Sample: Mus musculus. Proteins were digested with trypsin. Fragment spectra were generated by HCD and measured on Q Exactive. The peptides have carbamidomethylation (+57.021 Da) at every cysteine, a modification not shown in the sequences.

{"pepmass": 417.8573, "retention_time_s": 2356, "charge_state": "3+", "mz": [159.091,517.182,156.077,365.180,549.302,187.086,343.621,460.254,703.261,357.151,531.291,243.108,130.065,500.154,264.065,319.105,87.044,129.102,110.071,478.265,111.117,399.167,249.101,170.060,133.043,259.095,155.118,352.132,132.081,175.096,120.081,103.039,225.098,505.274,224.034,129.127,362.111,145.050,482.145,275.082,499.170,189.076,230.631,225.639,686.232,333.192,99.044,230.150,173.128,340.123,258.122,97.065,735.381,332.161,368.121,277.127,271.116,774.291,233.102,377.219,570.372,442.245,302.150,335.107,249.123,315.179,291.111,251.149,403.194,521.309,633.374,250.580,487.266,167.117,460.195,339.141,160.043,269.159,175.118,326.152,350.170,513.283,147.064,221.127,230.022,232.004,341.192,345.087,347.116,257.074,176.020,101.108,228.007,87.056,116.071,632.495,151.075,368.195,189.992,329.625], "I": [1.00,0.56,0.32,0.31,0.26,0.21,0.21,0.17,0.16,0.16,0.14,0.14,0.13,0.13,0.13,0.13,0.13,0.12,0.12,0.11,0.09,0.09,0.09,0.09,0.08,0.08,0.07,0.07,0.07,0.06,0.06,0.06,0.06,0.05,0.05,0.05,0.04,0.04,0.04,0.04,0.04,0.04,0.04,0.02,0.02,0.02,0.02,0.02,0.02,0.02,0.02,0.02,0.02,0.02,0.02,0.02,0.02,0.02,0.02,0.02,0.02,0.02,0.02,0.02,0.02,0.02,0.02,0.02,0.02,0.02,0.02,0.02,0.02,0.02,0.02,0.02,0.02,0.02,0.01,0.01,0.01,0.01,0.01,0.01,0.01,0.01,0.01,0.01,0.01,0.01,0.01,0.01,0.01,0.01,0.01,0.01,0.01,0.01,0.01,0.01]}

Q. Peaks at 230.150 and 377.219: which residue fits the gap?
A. With a residue mass of 147.068, phenylalanine (F) matches the gap of 147.069.

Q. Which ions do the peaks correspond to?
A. y1 +H = 156.077 | y2 +S = 243.108 | y3 +N = 357.151 | y4 +C = 517.182 | y4^2 = 259.095 | y5 +W = 703.261 | y5^2 = 352.132 | y6 +A = 774.291 | b2 +KT = 230.150 | b3 +F = 377.219 | b4 +T = 478.265 | b5 +A = 549.302 | b6 +W = 735.381 | b6^2 = 368.195 | y2-H2O = 225.098 | y3-H2O = 339.141 | y3-NH3 = 340.123 | y4-H2O = 499.170 | y4-NH3 = 500.154 | y4-NH3^2 = 250.580 | y5-NH3 = 686.232 | y5-NH3^2 = 343.621 | b4-H2O = 460.254 | b4-H2O^2 = 230.631 | b5-H2O = 531.291 | a1 = 101.108 | a5 = 521.309 | internal TF-CO = 221.127 | internal TF = 249.123 | internal AW = 258.122 | internal CN = 275.082 | internal TFT-H2O = 332.161 | internal WC = 347.116 | internal TFT = 350.170 | internal CNS = 362.111 | Imm-N = 87.056 | Imm-H = 110.071 | Imm-F = 120.081 | Imm-C(cam) = 133.043 | Imm-W = 159.091

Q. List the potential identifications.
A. KTFTAWCNSH (prob. 99%)

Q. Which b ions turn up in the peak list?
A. b2, b3, b4, b5 and b6.

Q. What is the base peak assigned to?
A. Peak at m/z 159.091, assigned Imm-W: the immonium ion of tryptophan.